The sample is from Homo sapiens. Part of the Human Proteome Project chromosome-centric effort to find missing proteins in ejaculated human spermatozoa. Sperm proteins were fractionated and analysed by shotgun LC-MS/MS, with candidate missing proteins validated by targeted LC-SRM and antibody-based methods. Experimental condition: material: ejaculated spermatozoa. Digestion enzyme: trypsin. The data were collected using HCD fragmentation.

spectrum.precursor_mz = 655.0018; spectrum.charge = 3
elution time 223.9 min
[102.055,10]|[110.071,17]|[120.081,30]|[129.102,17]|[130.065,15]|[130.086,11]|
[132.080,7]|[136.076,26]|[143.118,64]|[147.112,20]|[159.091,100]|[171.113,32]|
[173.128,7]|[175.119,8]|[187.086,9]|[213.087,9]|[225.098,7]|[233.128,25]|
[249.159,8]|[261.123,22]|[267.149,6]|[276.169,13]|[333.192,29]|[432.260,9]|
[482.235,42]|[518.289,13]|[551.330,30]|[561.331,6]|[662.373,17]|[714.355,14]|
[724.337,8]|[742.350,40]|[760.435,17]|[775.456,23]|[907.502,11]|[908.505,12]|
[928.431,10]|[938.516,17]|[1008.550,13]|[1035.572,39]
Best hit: HSSGLPYWPYLTAETLK (prob. 99%)
PTMs: none
Precursor mass error: -2.6 ppm
Explained intensity: 71%
Bonds covered: 8 of 16
Matched peaks:
102.055,imm. E
110.071,imm. H
129.102,y1-H2O
130.086,y1-NH3
136.076,imm. Y
143.118,int GL-CO
147.112,y1
159.091,imm. W
171.113,int GL
225.098,b2
233.128,int PY-CO
261.123,int PY
482.235,b5
518.289,y9^2+
662.373,y6
714.355,a7
724.337,b7-H2O
742.350,b7
775.456,y7
928.431,b8
938.516,y8
1035.572,y9